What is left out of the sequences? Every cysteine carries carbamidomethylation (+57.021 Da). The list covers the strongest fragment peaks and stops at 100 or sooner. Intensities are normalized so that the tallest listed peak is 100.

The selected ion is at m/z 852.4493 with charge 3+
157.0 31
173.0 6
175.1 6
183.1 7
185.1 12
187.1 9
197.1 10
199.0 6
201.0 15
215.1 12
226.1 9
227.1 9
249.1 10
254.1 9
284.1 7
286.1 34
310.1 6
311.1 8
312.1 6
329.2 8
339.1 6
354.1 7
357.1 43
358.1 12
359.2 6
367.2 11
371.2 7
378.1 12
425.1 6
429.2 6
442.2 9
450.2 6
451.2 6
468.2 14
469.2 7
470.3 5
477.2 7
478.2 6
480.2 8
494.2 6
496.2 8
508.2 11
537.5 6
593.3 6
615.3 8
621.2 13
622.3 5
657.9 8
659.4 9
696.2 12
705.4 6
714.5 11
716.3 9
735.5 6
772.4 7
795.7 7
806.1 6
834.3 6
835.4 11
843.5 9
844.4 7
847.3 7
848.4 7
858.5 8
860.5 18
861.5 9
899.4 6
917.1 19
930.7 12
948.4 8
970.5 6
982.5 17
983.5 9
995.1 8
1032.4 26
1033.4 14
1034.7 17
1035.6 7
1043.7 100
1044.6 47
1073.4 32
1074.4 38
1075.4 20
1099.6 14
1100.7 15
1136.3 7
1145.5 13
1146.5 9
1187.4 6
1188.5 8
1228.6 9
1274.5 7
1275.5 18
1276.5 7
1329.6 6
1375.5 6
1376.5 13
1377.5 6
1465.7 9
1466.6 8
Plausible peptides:
1. GVEAIPEGSHIK(+8)DNEQALYELVK(+8) (confidence 0.99)
Modified residues: a heavy SILAC label on K12 and a heavy SILAC label on K23; Formula: C100[13C]12H179N25[15N]4O38; Monoisotopic mass: 2554.3250 Da; Matched intensity: 31%; Cleavages seen: 16 of 22; From protein: Mesoderm induction early response protein 1 (MIER1, Q8N108); Residues: 240-262; Measured neutral mass: 2554.326 Da; Order not fixed by the main ion series: G1-V2, G8-S9, H10-I11, D13-N14, E15-Q16, V22-K23
Assignments:
254.1: y2
367.2: y3
496.2: y4
659.4: y5
772.4: y6
843.5: y7
1100.7: y9
1329.6: y11
1465.7: y12
858.5: y14²⁺
930.7: y16²⁺
995.1: y17²⁺
1043.7: y18²⁺
157.0: b2
286.1: b3
357.1: b4
339.1: b4-H2O
329.2: a4
696.2: b7 or y18³⁺
358.1: b4 13C
1466.6: y12 13C

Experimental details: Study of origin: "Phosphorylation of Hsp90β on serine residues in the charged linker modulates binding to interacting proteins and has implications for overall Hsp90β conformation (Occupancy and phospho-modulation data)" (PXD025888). Sample species: Homo sapiens. Instrument for these spectra: Orbitrap Fusion. Fragment m/z values are accurate only to about 0.5.